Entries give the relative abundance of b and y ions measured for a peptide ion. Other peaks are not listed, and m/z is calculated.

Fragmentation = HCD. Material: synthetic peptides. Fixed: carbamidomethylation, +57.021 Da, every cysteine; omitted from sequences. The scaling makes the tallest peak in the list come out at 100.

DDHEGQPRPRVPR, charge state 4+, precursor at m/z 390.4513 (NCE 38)
136.589 2 y2++
175.119 43 y1+
264.174 2 y4++
272.172 47 y2+
293.187 12 y7+++
312.701 84 y5++
335.874 4 y8+++
354.881 63 y9+++
368.120 20 b3+
371.240 18 y3+
397.895 100 y10+++
439.278 22 y7++
443.581 10 y11+++
497.163 6 b4+
503.307 2 y8++
531.818 20 y9++
554.184 6 b5+
596.339 14 y10++
624.394 8 y5+

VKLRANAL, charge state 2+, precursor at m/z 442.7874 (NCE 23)
132.102 11 y1+
203.139 10 y2+
228.171 21 b2+
341.255 3 b3+
341.722 7 b6++
377.240 61 b7++
388.219 1 y4+
393.253 63 y7++
497.356 4 b4+
544.320 12 y5+
568.393 2 b5+
657.404 100 y6+
682.436 9 b6+
753.473 12 b7+
785.499 10 y7+

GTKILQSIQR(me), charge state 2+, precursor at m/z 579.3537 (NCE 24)
189.135 8 y1+
287.171 20 b3+
317.193 6 y2+
400.255 54 b4+
430.277 7 y3+
500.319 54 y8++
513.340 27 b5+
517.309 34 y4+
550.843 5 y9++
641.398 12 b6+
645.368 57 y5+
728.430 3 b7+
758.452 100 y6+
841.514 4 b8+
871.536 59 y7+
969.573 6 b9+
999.631 3 y8+

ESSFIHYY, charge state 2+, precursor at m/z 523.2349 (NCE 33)
182.081 21 y1+
217.082 8 b2+
345.145 27 y2+
371.682 17 y5++
482.203 100 y3+
595.287 63 y4+
701.325 2 b6+
742.356 23 y5+
829.388 19 y6+
916.420 4 y7+